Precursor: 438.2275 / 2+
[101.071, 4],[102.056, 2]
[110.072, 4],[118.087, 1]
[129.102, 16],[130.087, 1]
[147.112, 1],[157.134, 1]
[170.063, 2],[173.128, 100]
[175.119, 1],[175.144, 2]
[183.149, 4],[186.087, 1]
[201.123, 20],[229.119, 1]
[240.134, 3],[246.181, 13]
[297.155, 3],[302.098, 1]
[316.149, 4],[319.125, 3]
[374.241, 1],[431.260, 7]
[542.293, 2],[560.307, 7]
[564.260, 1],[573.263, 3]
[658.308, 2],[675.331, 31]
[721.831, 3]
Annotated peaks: a2 (173.128), y6 (675.331), b2 (201.123), y2 (246.181), y4 (431.260), y5 (560.307), immonium Q (101.071), b3 (316.149), immonium E (102.056), y5-H2O (542.293), y6-NH3 (658.308), y1 (118.087), internal-GQ (186.087), internal-LD (229.119), internal-DEG (302.098), y3 (374.241)
Potential peptides:
1. SLDEGQKV (very high, 99%)
Chemical formula: C36H62N10O15
Measured neutral mass: 874.440 Da

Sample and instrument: Protease for the digest: trypsin. The spectra were recorded on Q Exactive.